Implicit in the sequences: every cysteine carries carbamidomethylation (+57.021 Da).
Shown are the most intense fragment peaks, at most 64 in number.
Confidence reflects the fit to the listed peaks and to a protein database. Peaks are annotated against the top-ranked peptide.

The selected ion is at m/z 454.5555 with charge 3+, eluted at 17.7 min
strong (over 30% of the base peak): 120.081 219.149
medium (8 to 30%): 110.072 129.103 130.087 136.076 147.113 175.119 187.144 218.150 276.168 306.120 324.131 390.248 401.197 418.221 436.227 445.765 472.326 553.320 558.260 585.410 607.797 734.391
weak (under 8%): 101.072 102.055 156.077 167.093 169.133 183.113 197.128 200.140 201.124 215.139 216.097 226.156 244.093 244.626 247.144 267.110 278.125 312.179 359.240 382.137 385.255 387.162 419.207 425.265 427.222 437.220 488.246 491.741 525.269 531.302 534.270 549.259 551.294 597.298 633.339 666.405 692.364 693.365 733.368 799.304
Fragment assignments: 147.113 -> y_1 +K | 218.150 -> y_2 +A | 534.270 -> y_5 +CGV | 633.339 -> y_6 +V | 734.391 -> y_7 +T | 436.227 -> y_8++ +H | 558.260 -> y_10++ +DE | 607.797 -> y_11++ +V | 247.144 -> b_2 +FV | 129.103 -> y_1-H2O | 130.087 -> y_1-NH3 | 200.140 -> y_2-H2O | 201.124 -> y_2-NH3 | 427.222 -> y_8-H2O++ | 491.741 -> y_9-H2O++ | 549.259 -> y_10-H2O++ | 219.149 -> a_2 | 267.110 -> EH internal | 382.137 -> DEH internal | 102.055 -> Imm-E | 110.072 -> Imm-H | 120.081 -> Imm-F
Best match: FVDEHTVCGVAK (prob. 99%)
Mods: only the fixed ones
Precursor error: +0.1 ppm
Explained intensity: 49%
Cleavages seen: 8 of 11
Source protein: Thioredoxin reductase 2, mitochondrial (TXNRD2, Q9NNW7)
Location: 161-172
Observed mass: 1360.645 Da
Stretches of unproven order: D3-E4, C8-V10

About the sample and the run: This one is from Homo sapiens. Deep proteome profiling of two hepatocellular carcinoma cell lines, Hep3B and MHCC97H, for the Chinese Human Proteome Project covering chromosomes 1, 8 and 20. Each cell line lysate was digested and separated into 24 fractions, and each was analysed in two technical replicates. Experimental condition: run type: fraction series; strain: Hep3B; material: cells; health: hepatocellular carcinoma; method: Q Exactive, data-dependent LC-MS/MS; fraction: fraction 2. Fragmentation | HCD.